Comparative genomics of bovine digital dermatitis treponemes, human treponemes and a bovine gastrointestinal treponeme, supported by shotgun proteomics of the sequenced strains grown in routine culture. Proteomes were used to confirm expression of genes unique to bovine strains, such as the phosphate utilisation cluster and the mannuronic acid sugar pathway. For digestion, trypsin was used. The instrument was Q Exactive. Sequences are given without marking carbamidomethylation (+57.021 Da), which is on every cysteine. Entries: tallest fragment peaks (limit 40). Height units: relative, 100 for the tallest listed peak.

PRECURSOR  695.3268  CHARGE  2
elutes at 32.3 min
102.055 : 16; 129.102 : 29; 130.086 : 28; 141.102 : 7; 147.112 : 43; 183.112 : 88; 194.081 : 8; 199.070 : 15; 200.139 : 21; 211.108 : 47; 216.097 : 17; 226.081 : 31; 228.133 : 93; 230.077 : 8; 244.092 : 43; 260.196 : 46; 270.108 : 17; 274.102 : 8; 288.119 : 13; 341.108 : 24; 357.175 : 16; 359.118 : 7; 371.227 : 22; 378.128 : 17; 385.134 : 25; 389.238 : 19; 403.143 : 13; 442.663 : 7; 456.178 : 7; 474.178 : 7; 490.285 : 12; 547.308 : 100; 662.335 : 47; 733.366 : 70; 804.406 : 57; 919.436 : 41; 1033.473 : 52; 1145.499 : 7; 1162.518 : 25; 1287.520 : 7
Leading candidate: LNENDAADGTEIK
Match confidence: 0.99
Close rivals: none in contention
Modified residues: none
Elemental formula: C56H92N16O25
Calculated monoisotopic mass: 1388.6420 Da
Explained intensity: 84%
Protein: Peptidase M20 dimerisation domain-containing protein (HMPREF9195_00458, A0AA87TFN8)
Position in protein: 231-243
Observed mass: 1388.639 Da
Identified fragments:
mz,ion
102.055,imm. E
129.102,y1-H2O
130.086,y1-NH3
147.112,y1
200.139,a2
211.108,b2-NH3
216.097,internal-NE-CO
226.081,internal-NE-H2O
228.133,b2
230.077,internal-ND
244.092,internal-NE
260.196,y2
270.108,internal-GTE-H2O
274.102,internal-DGT
288.119,internal-GTE
341.108,internal-END-H2O
357.175,b3
359.118,internal-END
371.227,y3-H2O
389.238,y3
403.143,internal-DGTE
490.285,y4
547.308,y5
662.335,y6
733.366,y7
804.406,y8
919.436,y9
1033.473,y10
1145.499,y11-NH3
1162.518,y11